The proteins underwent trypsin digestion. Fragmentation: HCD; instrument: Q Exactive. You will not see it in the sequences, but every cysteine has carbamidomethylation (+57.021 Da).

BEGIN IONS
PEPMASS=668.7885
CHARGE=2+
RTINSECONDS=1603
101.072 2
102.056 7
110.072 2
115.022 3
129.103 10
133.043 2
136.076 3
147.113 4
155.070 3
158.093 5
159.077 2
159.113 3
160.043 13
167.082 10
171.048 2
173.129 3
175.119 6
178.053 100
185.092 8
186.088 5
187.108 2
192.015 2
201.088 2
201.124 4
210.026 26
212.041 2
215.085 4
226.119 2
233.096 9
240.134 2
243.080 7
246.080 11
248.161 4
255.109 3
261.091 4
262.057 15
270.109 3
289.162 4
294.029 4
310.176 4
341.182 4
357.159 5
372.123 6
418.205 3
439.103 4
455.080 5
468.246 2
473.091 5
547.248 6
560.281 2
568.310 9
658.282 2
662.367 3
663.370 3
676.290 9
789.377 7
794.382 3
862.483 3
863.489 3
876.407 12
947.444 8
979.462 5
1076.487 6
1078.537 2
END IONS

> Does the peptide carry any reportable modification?
No modification to report.

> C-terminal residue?
It is arginine (R).

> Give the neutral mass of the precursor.
1335.562 Da, calculated as (m/z − 1.00728) × 2.

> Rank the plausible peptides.
EMEASLEEENR (confidence 99%)

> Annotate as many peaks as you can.
102.056 a1; 158.093 y1-NH3; 175.119 y1; 233.096 a2; 243.080 b2-H2O; 261.091 b2; 289.162 y2; 372.123 b3-H2O; 418.205 y3; 547.248 y4; 658.282 y5-H2O; 676.290 y5; 789.377 y6; 876.407 y7; 947.444 y8; 1076.487 y9

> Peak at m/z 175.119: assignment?
The peak at m/z 175.119 is assigned to y1, which represents the last residue (R), charge 1+.

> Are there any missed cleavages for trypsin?
No, none.

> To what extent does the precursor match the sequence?
Calculated m/z: 668.7879; error: +0.9 ppm.